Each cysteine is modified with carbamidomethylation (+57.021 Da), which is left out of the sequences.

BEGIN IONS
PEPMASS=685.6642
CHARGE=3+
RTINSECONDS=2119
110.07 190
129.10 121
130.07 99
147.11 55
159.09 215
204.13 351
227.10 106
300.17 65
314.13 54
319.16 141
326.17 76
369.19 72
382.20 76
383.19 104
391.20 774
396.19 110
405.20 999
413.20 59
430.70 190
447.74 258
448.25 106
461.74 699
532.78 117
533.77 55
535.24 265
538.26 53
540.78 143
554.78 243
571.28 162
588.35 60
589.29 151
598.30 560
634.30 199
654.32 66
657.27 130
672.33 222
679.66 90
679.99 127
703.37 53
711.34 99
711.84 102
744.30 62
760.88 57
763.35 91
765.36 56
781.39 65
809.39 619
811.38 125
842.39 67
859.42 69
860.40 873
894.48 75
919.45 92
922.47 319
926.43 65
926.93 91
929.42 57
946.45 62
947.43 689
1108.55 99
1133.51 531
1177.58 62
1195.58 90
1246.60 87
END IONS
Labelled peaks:
y1 +K 147.11
y2 +G 204.13
y3 +D 319.16
y5 +SE 535.24
y6 +V 634.30
y7 +Q[Deamidated] 763.35
y8 +P 860.40
y8++ 430.70
y9 +S 947.43
y10 +W 1133.51
y11 +L 1246.60
b5 571.28
b6 +T 672.33
b7 +H 809.39
b7++ 405.20
b8 +L 922.47
b8++ 461.74
b9 +W 1108.55
b9++ 554.78
b10 +S 1195.58
b10++ 598.30
b12++ +PQ[Deamidated] 711.34
b13++ +V 760.88
b16++ +SED 926.43
y1-H2O 129.10
y8-H2O 842.39
y9-H2O 929.42
b6-H2O 654.32
b7-H2O++ 396.19
b10-H2O 1177.58
b10-H2O++ 589.29
a7 781.39
a8 894.48
precursor-H2O+++ 679.66
precursor-NH3+++ 679.99
int. PQ[Deamidated] 227.10
int. LW 300.17
int. SPQ[Deamidated] 314.13
int. PQ[Deamidated]V 326.17
int. SPQ[Deamidated]V 413.20
int. PQ[Deamidated]VSED 657.27
imm(H) 110.07
imm(W) 159.09
b12++ M+1 711.84
b16++ M+1 926.93
Putative peptide: IDRGETHLWSPQ[Deamidated]VSEDGK
How sure: 99%
Chemical formula: C88H135N25O32
Calculated monoisotopic mass: 2053.9705 Da
Precursor mass error: +0.1 ppm
Bond coverage: 12 of 17
From protein: PDZ and LIM domain protein 3 (PDLIM3, Q53GG5)
Residues: 80-97
Species: Homo sapiens
Order taken from the database: I1-E5, S14-E15

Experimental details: This one is from Homo sapiens. The proteins underwent trypsin digestion. Fragmentation type: HCD.